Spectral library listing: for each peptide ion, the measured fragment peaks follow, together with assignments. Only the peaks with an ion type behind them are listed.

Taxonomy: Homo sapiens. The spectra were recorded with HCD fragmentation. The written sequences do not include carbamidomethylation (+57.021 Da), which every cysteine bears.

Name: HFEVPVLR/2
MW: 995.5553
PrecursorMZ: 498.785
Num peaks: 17
110.072 94 immonium H
120.081 6 immonium F
158.093 3 y1-17
175.119 20 y1
197.129 4 int. VP
257.140 51 a2
277.120 4 int. FE
285.135 48 b2
396.167 16 b3-18
414.176 10 b3
467.300 5 y4-17
484.326 31 y4
513.247 5 b4
583.395 33 y5
694.422 6 y6-18
712.435 92 y6
859.506 100 y7
Confidence in the match: near certain